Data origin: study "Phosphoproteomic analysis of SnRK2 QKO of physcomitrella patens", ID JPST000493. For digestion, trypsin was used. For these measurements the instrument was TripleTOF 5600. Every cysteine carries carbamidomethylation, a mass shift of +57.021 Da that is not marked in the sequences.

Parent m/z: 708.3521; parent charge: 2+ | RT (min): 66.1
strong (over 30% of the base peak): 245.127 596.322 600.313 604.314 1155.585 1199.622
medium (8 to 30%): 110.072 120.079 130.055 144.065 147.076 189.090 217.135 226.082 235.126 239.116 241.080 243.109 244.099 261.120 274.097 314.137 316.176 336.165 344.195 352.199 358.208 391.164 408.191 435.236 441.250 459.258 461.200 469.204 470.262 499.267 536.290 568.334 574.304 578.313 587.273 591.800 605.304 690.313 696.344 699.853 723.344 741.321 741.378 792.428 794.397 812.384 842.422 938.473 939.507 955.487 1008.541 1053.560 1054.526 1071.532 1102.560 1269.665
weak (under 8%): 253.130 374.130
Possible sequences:
  DTPFLTHPVFNQ (near certain, 99%)
Modified residues: none
Matched intensity: 65%
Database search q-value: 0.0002
Neutral mass: 1414.690 Da
Specificity: one end was not made by the enzyme
Ion assignments: y1 147.076; y2 261.120; y3 408.191; y5 604.314; y6 741.378; y7 842.422; y8 955.487; y9 1102.560; y10 1199.622; y10^2 600.313; b3 314.137; b4 461.200; b7 812.384; b10 1155.585; y2-18 243.109; y3-17 391.164; y5-17 587.273; y8-17 938.473; y10-17^2 591.800; b7-18 794.397; a2 189.090; internal PF-28 217.135; internal TH 239.116; internal PF 245.127; internal THP 336.165; internal PVF 344.195; internal LTH 352.199; internal THPV 435.236; internal TPFL 459.258; internal FLTH 499.267; internal PFLTH 596.322; imm. H 110.072; imm. F 120.079